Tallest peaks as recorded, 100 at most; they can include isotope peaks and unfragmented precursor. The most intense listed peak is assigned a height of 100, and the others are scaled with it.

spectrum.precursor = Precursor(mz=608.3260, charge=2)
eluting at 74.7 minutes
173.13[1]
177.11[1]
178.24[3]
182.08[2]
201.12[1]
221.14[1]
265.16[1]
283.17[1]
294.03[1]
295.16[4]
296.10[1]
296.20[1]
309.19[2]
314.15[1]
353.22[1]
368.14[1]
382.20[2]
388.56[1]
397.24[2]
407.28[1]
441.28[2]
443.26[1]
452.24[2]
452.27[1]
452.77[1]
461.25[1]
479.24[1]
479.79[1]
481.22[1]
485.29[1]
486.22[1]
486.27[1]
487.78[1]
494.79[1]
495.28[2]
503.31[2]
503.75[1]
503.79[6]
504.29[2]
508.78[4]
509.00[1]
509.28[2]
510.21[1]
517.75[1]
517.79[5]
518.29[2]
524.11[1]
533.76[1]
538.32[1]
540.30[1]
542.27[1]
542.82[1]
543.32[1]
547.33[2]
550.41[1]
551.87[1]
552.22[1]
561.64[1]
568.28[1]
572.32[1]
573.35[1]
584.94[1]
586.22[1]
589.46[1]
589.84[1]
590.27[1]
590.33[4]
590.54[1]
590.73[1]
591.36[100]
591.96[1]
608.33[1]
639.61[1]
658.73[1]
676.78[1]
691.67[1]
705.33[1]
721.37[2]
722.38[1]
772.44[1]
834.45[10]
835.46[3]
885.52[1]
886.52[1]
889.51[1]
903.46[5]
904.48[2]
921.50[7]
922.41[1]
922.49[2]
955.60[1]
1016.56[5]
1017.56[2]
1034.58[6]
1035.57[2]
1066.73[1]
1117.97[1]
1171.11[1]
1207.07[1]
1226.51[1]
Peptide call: MPIHELLSLY (0.99)
Precursor mass error: +0.4 ppm
Intensity explained: 30%
Cleavages seen: 5 of 9
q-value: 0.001
Source protein: Mesoderm induction early response protein 1 (MIER1, Q8N108)
Residues: 64-73
Protein's organism: Homo sapiens
Observed mass: 1214.637 Da
Explained peaks:
* 182.08 = y1
* 295.16 = y2
* 382.20 = y3
* 495.28 = y4
* 479.24 = b4
* 721.37 = b6
* 834.45 = b7
* 921.50 = b8
* 461.25 = b8(2+)
* 1034.58 = b9
* 517.79 = b9(2+)
* 590.27 = b5-H2O
* 903.46 = b8-H2O
* 452.24 = b8-H2O(2+)
* 1016.56 = b9-H2O
* 508.78 = b9-H2O(2+)
* 608.33 = parent(2+)
* 590.33 = internal-PIHEL
* 509.28 = b9-H2O(2+) isotope
* 518.29 = b9(2+) isotope
* 722.38 = b6 isotope
* 835.46 = b7 isotope
* 1017.56 = b9-H2O isotope

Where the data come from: The sample was obtained from Homo sapiens. Sample conditions: material: CD34-enriched hematopoietic progenitor cells from mobilized blood; clinical group: benign (no hematological malignancy); extract: HLA class I peptides (W6/32 immunoaffinity); method: nano-LC-MS/MS, Orbitrap Fusion Lumos, CID, positive. These are peptides measured without any protease digest. Precursor fragmentation: CID.